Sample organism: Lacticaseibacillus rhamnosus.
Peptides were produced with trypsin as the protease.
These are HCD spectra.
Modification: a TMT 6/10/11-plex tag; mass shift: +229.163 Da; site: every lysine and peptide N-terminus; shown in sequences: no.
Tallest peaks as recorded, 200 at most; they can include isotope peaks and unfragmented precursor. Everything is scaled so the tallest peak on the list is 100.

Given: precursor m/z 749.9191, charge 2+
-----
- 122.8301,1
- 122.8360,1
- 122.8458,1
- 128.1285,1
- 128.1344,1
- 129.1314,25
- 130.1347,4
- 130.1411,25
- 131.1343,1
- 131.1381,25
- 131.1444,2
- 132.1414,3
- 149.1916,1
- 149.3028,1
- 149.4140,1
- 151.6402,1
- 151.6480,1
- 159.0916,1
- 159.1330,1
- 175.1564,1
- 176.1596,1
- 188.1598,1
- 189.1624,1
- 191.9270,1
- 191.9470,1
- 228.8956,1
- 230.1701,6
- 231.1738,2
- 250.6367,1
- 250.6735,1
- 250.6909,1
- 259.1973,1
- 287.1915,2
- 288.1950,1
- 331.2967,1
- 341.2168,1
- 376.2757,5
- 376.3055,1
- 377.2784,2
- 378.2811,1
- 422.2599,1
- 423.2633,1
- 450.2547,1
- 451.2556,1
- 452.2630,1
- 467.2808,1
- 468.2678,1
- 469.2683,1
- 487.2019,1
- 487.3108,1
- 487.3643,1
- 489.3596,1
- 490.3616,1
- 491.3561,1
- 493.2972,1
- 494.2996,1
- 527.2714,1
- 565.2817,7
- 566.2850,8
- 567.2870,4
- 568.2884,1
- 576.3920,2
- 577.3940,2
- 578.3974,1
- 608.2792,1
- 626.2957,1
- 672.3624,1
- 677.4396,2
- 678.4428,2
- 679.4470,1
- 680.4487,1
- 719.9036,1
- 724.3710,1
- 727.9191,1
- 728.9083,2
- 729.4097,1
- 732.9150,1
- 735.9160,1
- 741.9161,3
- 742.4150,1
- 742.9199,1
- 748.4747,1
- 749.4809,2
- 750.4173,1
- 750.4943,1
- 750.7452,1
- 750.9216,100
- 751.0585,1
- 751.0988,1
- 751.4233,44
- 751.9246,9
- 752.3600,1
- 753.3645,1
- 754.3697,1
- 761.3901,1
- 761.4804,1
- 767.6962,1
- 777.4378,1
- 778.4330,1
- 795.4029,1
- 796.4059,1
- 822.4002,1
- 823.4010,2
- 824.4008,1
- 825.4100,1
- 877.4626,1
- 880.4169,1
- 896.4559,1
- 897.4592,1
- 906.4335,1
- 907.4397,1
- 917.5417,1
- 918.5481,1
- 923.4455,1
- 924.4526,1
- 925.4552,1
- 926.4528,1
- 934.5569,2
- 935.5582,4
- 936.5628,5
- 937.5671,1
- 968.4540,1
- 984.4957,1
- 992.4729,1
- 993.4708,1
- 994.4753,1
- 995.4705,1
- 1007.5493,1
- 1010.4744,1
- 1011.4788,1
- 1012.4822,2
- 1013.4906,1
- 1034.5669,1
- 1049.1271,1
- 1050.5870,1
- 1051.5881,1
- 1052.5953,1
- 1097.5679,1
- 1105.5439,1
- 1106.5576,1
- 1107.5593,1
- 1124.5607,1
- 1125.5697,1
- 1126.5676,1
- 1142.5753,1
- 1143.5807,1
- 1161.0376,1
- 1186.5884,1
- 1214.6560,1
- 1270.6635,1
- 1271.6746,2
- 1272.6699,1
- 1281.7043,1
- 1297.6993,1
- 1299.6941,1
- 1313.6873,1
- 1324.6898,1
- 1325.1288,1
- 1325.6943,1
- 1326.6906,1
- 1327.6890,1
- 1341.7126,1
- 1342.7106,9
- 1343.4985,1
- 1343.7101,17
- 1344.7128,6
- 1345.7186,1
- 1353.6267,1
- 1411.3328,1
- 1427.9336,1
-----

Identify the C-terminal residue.
That is lysine (K).

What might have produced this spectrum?
GYDWATSIK, 0.99

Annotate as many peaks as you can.
376.2757 y1; 489.3596 y2; 576.3920 y3; 677.4396 y4; 934.5569 y6; 287.1915 b1; 450.2547 b2; 565.2817 b3; 822.4002 b5; 923.4455 b6; 1010.4744 b7; 992.4729 b7-H2O; 1105.5439 b8-H2O; 259.1973 a1; 422.2599 a2; 159.0916 immonium W; 230.1701 intact tag; 128.1285 tag reporter; 128.1344 tag reporter; 129.1314 tag reporter; 130.1347 tag reporter; 130.1411 tag reporter; 131.1343 tag reporter; 131.1381 tag reporter; 131.1444 tag reporter; 132.1414 tag reporter+i; 231.1738 intact tag+i; 288.1950 b1+i; 377.2784 y1+i; 378.2811 y1+2i

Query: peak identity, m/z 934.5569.
m/z 934.5569 is due to y6, that is, the last 6 residues (WATSIK), charge 1+.

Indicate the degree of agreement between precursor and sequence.
+0.2 ppm, based on a calculated m/z of 749.9189.

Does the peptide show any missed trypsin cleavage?
None.

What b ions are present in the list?
b1, b2, b3, b5, b6 and b7.